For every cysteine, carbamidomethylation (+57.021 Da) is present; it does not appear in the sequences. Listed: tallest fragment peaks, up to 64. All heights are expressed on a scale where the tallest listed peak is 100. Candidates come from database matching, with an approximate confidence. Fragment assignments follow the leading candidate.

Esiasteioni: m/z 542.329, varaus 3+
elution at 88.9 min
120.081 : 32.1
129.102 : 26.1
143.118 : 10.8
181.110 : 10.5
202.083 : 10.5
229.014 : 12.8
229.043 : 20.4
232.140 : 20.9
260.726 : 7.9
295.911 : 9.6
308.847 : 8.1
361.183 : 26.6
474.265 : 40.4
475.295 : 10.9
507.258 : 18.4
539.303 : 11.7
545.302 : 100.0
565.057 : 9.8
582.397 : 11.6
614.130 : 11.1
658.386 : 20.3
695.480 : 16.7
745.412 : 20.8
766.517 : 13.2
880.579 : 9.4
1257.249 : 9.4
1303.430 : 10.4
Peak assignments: 232.140 -> y2 +GR, 361.183 -> y3 +E, 474.265 -> y4 +I, 545.302 -> y5 +A, 658.386 -> y6 +L, 745.412 -> y7 +S, 582.397 -> b6, 695.480 -> b7 +L, 766.517 -> b8 +A, 475.295 -> b10-H2O 2+, 202.083 -> internal NS
Best candidate: KLGLLGLANSLAIEGR
Confidence in the match: 99%
Modified residues: none | Intensity explained: 57% | Bonds covered: 9 of 15 | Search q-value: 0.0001

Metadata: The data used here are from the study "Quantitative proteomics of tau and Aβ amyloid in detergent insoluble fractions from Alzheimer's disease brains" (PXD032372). Organism: Homo sapiens. The sample: material: frontal cortex; clinical group: Alzheimer's disease. Peptides were produced with Lys-N as the protease. Precursors were fragmented using HCD; instrument: Orbitrap Eclipse.